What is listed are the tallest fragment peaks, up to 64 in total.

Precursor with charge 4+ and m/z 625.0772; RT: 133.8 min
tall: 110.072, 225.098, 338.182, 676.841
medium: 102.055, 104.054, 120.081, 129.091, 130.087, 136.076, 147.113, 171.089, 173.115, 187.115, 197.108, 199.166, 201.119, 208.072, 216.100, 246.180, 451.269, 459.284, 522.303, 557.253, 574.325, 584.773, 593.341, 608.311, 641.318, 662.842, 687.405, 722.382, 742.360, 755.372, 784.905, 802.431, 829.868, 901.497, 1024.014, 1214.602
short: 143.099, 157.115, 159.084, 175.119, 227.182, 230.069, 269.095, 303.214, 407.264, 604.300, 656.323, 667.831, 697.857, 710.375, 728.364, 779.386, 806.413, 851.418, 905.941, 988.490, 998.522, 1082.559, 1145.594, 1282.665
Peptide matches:
  SHIIAAEENLHHMIVDLDNVVK, probability 99%
Elemental formula: C109H177N31O34S; Mass error: +0.1 ppm; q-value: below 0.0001; Observed mass: 2496.280 Da; Stretches of unproven order: S1-H2, N9-L10, N19-V20
Fragment annotation: 147.113 (y1), 246.180 (y2), 459.284 (y4), 574.325 (y5), 687.405 (y6), 802.431 (y7), 901.497 (y8), 1282.665 (y11), 710.375 (y12++), 988.490 (y17++), 1024.014 (y18++), 225.098 (b2), 338.182 (b3), 451.269 (b4), 522.303 (b5), 593.341 (b6), 722.382 (b7), 851.418 (b8), 608.311 (b11++), 676.841 (b12++), 742.360 (b13++), 905.941 (b16++), 604.300 (b16+++), 130.087 (y1-NH3), 667.831 (b12-H2O++), 102.055 (imm. E), 104.054 (imm. M), 110.072 (imm. H)

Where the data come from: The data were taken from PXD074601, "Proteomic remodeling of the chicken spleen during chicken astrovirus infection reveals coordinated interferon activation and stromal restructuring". Source organism: Gallus gallus. Conditions of this sample: strain: specific-pathogen-free White Leghorn; material: spleen; time: 4 days post-infection. The peptides result from digestion with trypsin. Tandem mass spectra were obtained on Q Exactive.